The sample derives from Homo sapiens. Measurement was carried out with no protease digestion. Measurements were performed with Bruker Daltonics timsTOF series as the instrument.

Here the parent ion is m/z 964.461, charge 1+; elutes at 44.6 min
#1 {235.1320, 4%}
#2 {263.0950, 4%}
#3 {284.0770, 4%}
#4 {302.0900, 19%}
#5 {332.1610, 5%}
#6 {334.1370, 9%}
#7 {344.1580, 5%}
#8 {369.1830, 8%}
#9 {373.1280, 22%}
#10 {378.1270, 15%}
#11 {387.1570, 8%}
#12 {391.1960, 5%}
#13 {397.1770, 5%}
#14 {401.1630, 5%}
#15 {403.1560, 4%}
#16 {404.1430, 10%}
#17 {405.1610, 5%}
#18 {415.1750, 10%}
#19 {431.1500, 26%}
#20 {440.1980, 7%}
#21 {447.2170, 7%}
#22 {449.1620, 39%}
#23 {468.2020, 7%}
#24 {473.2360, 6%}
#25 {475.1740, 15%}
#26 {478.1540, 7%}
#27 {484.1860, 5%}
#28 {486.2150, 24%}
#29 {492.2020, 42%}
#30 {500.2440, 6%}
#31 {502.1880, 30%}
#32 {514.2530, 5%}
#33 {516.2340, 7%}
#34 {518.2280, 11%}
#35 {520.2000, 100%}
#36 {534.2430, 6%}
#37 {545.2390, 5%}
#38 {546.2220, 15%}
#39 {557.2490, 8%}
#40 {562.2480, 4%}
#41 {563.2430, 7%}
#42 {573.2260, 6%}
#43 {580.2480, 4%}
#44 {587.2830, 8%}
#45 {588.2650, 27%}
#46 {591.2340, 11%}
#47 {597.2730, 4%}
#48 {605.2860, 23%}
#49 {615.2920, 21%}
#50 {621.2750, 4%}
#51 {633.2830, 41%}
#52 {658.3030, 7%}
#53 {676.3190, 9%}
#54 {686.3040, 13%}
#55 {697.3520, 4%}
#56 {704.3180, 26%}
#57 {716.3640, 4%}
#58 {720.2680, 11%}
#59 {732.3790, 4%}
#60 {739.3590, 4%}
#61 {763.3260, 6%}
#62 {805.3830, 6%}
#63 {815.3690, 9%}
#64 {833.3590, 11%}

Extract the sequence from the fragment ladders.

Precursor record: m/z 964.461 | charge 1+ | neutral mass 963.454 Da.

Series: b; read from: N-terminus; start: a proton (1.007):
b 334.1370: +333.1297 = a gap consistent with F + W, or M(+15.99) + W
b 449.1620: +115.0250 = D
b 520.2000: +71.0380 = A
b 633.2830: +113.0830 = L/I
b 704.3180: +71.0350 = A
b 833.3590: +129.0410 = E
Spacing between the final b ion and MH+ minus water: 113.09 = L/I

Together the steps give [gap 333.1297]DALAEL, with each open stretch written as its mass. Read L as L or I.

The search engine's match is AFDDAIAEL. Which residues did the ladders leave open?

333.1297: AFD, 333.132 by calculation
Calculated mass 963.455 Da; observed 963.454 Da.

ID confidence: secure, 99%
Identified fragments:
520.2000	b5
492.2020	a5
633.2830	b6
449.1620	b4
502.1880	b5-H2O
704.3180	b7
431.1500	b4-H2O
605.2860	a6
302.0900	int. DDA
378.1270	int. FDD
686.3040	b7-H2O
833.3590	b8
415.1750	int. DDAI
676.3190	a7
334.1370	b3